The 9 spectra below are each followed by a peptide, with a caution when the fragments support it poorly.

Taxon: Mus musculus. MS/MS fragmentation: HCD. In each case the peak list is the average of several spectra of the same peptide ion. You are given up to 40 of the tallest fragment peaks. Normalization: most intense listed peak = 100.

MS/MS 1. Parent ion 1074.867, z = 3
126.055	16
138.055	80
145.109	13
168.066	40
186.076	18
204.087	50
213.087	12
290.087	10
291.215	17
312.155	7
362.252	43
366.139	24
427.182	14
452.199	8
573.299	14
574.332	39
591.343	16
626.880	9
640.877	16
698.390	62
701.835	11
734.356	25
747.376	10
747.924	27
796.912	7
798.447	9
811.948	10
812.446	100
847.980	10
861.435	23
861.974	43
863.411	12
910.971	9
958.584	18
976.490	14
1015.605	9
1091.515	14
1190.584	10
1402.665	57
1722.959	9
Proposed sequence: [iTRAQ4plex]-LEGELK[iTRAQ4plex]GPS[Phospho]VDVEVPDVDLEC[Carbamidomethyl]PDAK[iTRAQ4plex]
Reliability: 99%
Elemental formula: C128[13C]9H225N31[15N]3O50PS
Fragment ions:
* 145.109 = intact tag
* 213.087 = PD internal
* 291.215 = y1
* 312.155 = VPD internal
* 362.252 = y2
* 427.182 = PDVD internal
* 573.299 = b4
* 574.332 = y4
* 591.343 = b9-98^2
* 640.877 = b10-98^2
* 698.390 = b11-98^2
* 701.835 = y11^2
* 734.356 = y5
* 747.376 = b11^2
* 747.924 = b12-98^2
* 796.912 = b12^2
* 812.446 = b13-98^2
* 861.435 = b13^2
* 861.974 = b14-98^2
* 863.411 = y6
* 910.971 = b14^2
* 958.584 = b6
* 976.490 = y7
* 1015.605 = b7
* 1091.515 = y8
* 1190.584 = y9
* 1402.665 = y11
* 1722.959 = b14-98

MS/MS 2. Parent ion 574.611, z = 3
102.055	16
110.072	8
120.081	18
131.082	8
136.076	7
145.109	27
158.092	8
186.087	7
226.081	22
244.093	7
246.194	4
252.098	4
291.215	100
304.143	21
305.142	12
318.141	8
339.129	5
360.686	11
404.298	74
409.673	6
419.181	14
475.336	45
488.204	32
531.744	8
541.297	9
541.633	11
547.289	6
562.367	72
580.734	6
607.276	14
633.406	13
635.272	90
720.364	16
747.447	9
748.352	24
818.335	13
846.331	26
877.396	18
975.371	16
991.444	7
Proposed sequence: [iTRAQ4plex]-C[Carbamidomethyl]NS[Phospho]FIENASALK[iTRAQ4plex]
Reliability: 99%
Elemental formula: C65[13C]6H117N18[15N]2O25PS
Fragment ions:
* 102.055 = imm E
* 120.081 = imm F
* 145.109 = intact tag
* 158.092 = NA-28 internal
* 186.087 = NA internal
* 226.081 = EN-18 internal
* 244.093 = EN internal
* 291.215 = y1
* 305.142 = b1
* 404.298 = y2
* 419.181 = b2
* 475.336 = y3
* 488.204 = b3-98
* 562.367 = y4
* 633.406 = y5
* 635.272 = b4-98
* 747.447 = y6
* 748.352 = b5-98
* 818.335 = a5
* 846.331 = b5
* 877.396 = b6-98
* 975.371 = b6
* 991.444 = b7-98

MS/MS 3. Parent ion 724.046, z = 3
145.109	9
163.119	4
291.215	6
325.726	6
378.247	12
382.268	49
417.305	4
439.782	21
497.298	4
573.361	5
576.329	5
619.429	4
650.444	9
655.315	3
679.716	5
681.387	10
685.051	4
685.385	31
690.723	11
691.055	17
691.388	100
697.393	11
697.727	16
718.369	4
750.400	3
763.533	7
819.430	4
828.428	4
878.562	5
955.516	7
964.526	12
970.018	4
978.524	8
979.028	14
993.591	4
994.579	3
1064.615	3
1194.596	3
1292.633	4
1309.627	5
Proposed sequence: [iTRAQ4plex]-K[iTRAQ4plex]SS[Phospho]FSNSADDIK[iTRAQ4plex]SK[iTRAQ4plex]
Reliability: 60%
Runners-up: [iTRAQ4plex]-K[iTRAQ4plex]S[Phospho]SFSNSADDIK[iTRAQ4plex]SK[iTRAQ4plex] (confidence 25%); [iTRAQ4plex]-K[iTRAQ4plex]SSFS[Phospho]NSADDIK[iTRAQ4plex]SK[iTRAQ4plex] (confidence 10%)
Fragment ions under the best match:
* 145.109 = intact tag
* 291.215 = y1
* 325.726 = y3^2
* 378.247 = y2
* 382.268 = y4^2
* 417.305 = b1
* 439.782 = y5^2
* 497.298 = y6^2
* 573.361 = b3-98
* 576.329 = y8^2
* 650.444 = y3
* 655.315 = b10-98^2
* 691.388 = parent-98^3
* 718.369 = parent-17^3
* 750.400 = y11^2
* 763.533 = y4
* 828.428 = y13-98^2
* 878.562 = y5
* 993.591 = y6
* 994.579 = y6 isotope
* 1064.615 = y7
* 1194.596 = b9-98
* 1309.627 = b10-98

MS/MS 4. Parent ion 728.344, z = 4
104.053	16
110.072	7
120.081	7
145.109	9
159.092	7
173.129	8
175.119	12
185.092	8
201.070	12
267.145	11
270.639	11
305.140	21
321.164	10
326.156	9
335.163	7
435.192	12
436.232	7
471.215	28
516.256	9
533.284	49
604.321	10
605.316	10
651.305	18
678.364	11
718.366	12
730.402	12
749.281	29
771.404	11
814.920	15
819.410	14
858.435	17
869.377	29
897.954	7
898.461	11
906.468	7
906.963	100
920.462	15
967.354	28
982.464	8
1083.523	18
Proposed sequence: [iTRAQ4plex]-C[Carbamidomethyl]PS[Phospho]PTMSLPSSWK[iTRAQ4plex]YTTNAPGGFR
Reliability: 98%
Elemental formula: C120[13C]6H193N32[15N]2O39PS2
Fragment ions:
* 104.053 = imm M
* 120.081 = imm F
* 145.109 = intact tag
* 159.092 = imm W
* 175.119 = y1
* 185.092 = PS internal
* 267.145 = y5^2
* 305.140 = b1
* 436.232 = y4
* 471.215 = b3-98
* 516.256 = y5-17
* 533.284 = y5
* 604.321 = y6
* 678.364 = y11^2
* 718.366 = y7
* 730.402 = PSSWK[iTRAQ4plex] internal
* 749.281 = b5-18
* 771.404 = y12^2
* 814.920 = y13^2
* 819.410 = y8
* 858.435 = y14^2
* 897.954 = y15-18^2
* 898.461 = y15-18^2 isotope
* 906.963 = y15^2
* 920.462 = y9
* 967.354 = b7-18
* 1083.523 = y10

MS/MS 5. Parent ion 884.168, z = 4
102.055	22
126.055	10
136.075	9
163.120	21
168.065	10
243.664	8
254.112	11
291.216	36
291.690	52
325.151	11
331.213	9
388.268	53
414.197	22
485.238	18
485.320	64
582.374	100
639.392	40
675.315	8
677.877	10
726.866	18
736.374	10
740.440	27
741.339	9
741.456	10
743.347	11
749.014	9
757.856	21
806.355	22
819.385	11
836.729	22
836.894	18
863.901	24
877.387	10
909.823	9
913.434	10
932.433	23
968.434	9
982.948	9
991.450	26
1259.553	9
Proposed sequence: [iTRAQ4plex]-SVFSNGYSSPGMRPDVSS[Phospho]PPSSSSTATGPPPK[iTRAQ4plex]
Reliability: 60%
Runners-up: [iTRAQ4plex]-SVFSNGYSSPGMRPDVS[Phospho]SPPSSSSTATGPPPK[iTRAQ4plex] (confidence 10%)
Fragment ions under the best match:
* 136.075 = imm Y
* 291.216 = y1
* 291.690 = y4^2
* 331.213 = b2
* 388.268 = y2
* 485.320 = y3
* 582.374 = y4
* 639.392 = y5
* 736.374 = b6
* 740.440 = y6
* 741.456 = y6 isotope
* 757.856 = b13^2
* 863.901 = b15^2
* 913.434 = b16^2
* 1259.553 = b23-17^2

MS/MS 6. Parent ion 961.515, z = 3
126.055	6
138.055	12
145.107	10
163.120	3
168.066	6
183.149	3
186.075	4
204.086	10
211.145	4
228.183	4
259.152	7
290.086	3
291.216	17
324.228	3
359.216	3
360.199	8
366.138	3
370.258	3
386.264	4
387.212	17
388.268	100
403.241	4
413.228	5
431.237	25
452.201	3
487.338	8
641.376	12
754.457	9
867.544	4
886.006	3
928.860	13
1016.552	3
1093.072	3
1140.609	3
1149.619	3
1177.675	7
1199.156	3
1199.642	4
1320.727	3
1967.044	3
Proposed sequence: [iTRAQ4plex]-NTAPLIIC[Carbamidomethyl]TELQK[iTRAQ4plex]SEES[Phospho]IVPK[iTRAQ4plex]
Reliability: 50%
Runners-up: [iTRAQ4plex]-NTAPLIIC[Carbamidomethyl]TELQK[iTRAQ4plex]S[Phospho]EESIVPK[iTRAQ4plex] (confidence 45%)
Fragment ions under the best match:
* 145.107 = intact tag
* 183.149 = PL-28 internal
* 211.145 = PL internal
* 259.152 = b1
* 291.216 = y1
* 324.228 = PLI internal
* 360.199 = b2
* 370.258 = y2-18
* 387.212 = IIC[Carbamidomethyl] internal
* 388.268 = y2
* 403.241 = a3
* 413.228 = b3-18
* 431.237 = b3
* 487.338 = y3
* 641.376 = b5
* 754.457 = b6
* 867.544 = b7
* 886.006 = b13^2
* 928.860 = parent-98^3
* 1093.072 = b17-98^2
* 1149.619 = b18-98^2
* 1177.675 = y18-98^2
* 1199.156 = b19-98^2
* 1199.642 = b19-98^2 isotope

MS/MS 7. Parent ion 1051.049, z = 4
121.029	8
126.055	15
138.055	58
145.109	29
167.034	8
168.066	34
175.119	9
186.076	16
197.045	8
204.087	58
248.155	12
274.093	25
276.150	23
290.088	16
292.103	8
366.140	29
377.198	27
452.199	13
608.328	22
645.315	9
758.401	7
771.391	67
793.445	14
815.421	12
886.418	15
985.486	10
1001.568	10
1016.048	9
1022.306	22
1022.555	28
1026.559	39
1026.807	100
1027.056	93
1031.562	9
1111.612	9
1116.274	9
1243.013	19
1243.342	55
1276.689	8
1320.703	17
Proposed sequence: [iTRAQ4plex]-MTPGNLGIVFGPTLLRPRPTDATVSLSS[Phospho]LVDYPHQAR
Reliability: 20%
Runners-up: [iTRAQ4plex]-MTPGNLGIVFGPTLLRPRPTDATVSLS[Phospho]SLVDYPHQAR (confidence 20%); [iTRAQ4plex]-MTPGNLGIVFGPTLLRPRPTDATVS[Phospho]LSSLVDYPHQAR (confidence 20%); [iTRAQ4plex]-MTPGNLGIVFGPTLLRPRPT[Phospho]DATVSLSSLVDYPHQAR (confidence 10%)
Fragment ions under the best match:
* 145.109 = intact tag
* 175.119 = y1
* 248.155 = a1
* 276.150 = b1
* 377.198 = b2
* 608.328 = y5
* 645.315 = b5
* 758.401 = b6
* 771.391 = y6
* 793.445 = b21^3
* 815.421 = b7
* 886.418 = y7
* 985.486 = y8
* 1026.559 = parent-98^4
* 1026.807 = parent-98^4 isotope
* 1027.056 = parent-98^4 2nd isotope

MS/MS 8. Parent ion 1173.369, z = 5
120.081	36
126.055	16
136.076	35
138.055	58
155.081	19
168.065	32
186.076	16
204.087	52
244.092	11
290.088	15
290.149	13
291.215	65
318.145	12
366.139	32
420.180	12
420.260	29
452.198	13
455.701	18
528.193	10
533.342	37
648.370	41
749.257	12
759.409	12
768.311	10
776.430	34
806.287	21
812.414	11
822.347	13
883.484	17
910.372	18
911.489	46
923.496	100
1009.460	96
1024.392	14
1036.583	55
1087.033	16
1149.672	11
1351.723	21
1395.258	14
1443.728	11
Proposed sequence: [iTRAQ4plex]-QGS[Phospho]DAAVHPLNHQGIDQSPK[iTRAQ4plex]PLIIGPEEDYDPGYFNNESDIIFQDLEK[iTRAQ4plex]
Reliability: 25%
Runners-up: [iTRAQ4plex]-QGSDAAVHPLNHQGIDQS[Phospho]PK[iTRAQ4plex]PLIIGPEEDYDPGYFNNESDIIFQDLEK[iTRAQ4plex] (confidence 25%)
Fragment ions under the best match:
* 120.081 = imm F
* 136.076 = imm Y
* 155.081 = GP internal
* 244.092 = DQ internal
* 291.215 = y1
* 318.145 = PGY internal
* 420.260 = y2
* 533.342 = y3
* 648.370 = y4
* 749.257 = PEEDYD internal
* 759.409 = y5-17
* 776.430 = y5
* 923.496 = y6
* 1036.583 = y7
* 1087.033 = y17^2
* 1149.672 = y8
* 1351.723 = y10

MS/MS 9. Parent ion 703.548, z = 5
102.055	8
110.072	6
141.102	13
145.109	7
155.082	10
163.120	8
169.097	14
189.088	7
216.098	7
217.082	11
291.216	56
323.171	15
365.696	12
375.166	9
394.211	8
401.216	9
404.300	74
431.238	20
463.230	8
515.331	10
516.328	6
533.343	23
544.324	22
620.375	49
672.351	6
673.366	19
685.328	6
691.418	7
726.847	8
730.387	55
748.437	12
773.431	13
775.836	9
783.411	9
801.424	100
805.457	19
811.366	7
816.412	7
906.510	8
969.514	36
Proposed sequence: [iTRAQ4plex]-ASQLEGAPAPGPAAS[Phospho]PQTLDHSGATATGGASELK[iTRAQ4plex]
Reliability: 60%
Runners-up: [iTRAQ4plex]-ASQLEGAPAPGPAASPQTLDHS[Phospho]GATATGGASELK[iTRAQ4plex] (confidence 15%); [iTRAQ4plex]-ASQLEGAPAPGPAASPQTLDHSGAT[Phospho]ATGGASELK[iTRAQ4plex] (confidence 10%); [iTRAQ4plex]-ASQLEGAPAPGPAASPQT[Phospho]LDHSGATATGGASELK[iTRAQ4plex] (confidence 5%)
Fragment ions under the best match:
* 102.055 = imm E
* 110.072 = imm H
* 141.102 = AP-28 internal
* 145.109 = intact tag
* 155.082 = PG internal
* 169.097 = AP internal
* 189.088 = SE-28 internal
* 216.098 = SQ internal
* 217.082 = SE internal
* 291.216 = y1
* 323.171 = PAPG internal
* 394.211 = PGPAA internal
* 404.300 = y2
* 431.238 = b3
* 515.331 = y3-18
* 516.328 = a4
* 533.343 = y3
* 544.324 = b4
* 620.375 = y4
* 673.366 = b5
* 691.418 = y5
* 730.387 = b6
* 748.437 = y6
* 773.431 = a7
* 783.411 = b7-18
* 801.424 = b7
* 805.457 = y7
* 906.510 = y8
* 969.514 = b9